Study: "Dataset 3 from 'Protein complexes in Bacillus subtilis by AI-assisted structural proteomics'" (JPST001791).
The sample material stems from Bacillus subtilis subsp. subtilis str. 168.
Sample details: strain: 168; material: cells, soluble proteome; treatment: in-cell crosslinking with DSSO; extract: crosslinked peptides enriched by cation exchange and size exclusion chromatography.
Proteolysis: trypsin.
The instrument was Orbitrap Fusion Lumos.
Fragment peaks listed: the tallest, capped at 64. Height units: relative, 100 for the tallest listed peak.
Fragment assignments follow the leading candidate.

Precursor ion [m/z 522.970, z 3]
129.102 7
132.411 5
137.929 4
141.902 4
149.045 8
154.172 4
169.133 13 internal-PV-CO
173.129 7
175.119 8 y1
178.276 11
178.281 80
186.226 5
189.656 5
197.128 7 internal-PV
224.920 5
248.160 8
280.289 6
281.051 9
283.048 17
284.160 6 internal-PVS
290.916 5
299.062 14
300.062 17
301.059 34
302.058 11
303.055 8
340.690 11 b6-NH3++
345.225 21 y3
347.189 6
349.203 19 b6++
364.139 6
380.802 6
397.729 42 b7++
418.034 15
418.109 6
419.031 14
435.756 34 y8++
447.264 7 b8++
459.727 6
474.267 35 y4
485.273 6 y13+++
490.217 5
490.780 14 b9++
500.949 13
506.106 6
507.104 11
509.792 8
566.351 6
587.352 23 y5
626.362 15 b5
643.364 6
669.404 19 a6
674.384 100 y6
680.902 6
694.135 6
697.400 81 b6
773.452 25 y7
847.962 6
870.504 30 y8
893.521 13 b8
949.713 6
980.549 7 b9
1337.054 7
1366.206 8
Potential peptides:
  LRELNAPVSIEAVR 99%
Molecular formula: C68H119N21O21
Calculated monoisotopic mass: 1565.8889 Da
Intensity explained: 56%
Backbone bonds with an ion: 9 of 13
Taxon: Bacillus subtilis
Neutral mass: 1565.888 Da